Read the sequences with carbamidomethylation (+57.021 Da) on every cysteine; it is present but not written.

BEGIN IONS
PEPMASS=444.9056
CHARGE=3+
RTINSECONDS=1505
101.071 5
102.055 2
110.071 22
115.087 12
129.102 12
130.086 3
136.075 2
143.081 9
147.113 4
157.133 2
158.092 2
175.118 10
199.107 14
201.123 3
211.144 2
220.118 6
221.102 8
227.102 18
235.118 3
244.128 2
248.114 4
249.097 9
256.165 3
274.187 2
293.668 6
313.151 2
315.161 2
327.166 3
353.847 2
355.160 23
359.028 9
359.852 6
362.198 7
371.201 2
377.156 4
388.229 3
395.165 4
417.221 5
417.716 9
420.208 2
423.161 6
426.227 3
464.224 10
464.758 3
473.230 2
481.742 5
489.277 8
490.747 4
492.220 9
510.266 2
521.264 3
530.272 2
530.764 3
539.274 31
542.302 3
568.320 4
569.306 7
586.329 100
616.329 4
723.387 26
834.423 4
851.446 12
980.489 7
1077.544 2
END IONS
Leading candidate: AAIPEQHPTNVR - 0.99
Modifications: none
Chemical formula: C57H93N19O18
Precursor error: +0.3 ppm
Bonds covered: 10 of 11
Taxon: Mytilus edulis
Observed mass: 1331.695 Da
What each peak is: [(175.118, "y1"), (274.187, "y2"), (388.229, "y3"), (489.277, "y4"), (586.329, "y5"), (293.668, "y5^2+"), (723.387, "y6"), (362.198, "y6^2+"), (851.446, "y7"), (426.227, "y7^2+"), (980.489, "y8"), (490.747, "y8^2+"), (1077.544, "y9"), (539.274, "y9^2+"), (359.852, "y9^3+"), (143.081, "b2"), (256.165, "b3"), (158.092, "y1-17"), (371.201, "y3-17"), (568.320, "y5-18"), (569.306, "y5-17"), (834.423, "y7-17"), (417.221, "y7-18^2+"), (417.716, "y7-17^2+"), (481.742, "y8-18^2+"), (530.764, "y9-17^2+"), (115.087, "a2"), (199.107, "int(PT)"), (211.144, "int(IP)"), (227.102, "int(PE)"), (235.118, "int(HP)"), (313.151, "int(PTN)"), (355.160, "int(PEQ)"), (377.156, "int(EQH-18)"), (395.165, "int(EQH)"), (464.224, "int(QHPT)"), (492.220, "int(PEQH)"), (101.071, "immonium Q"), (102.055, "immonium E"), (110.071, "immonium H")]

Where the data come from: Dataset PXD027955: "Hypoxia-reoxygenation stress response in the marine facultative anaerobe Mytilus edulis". The sample was prepared from Mytilus edulis. The digesting enzyme was trypsin. Tandem mass spectra were obtained on Q Exactive.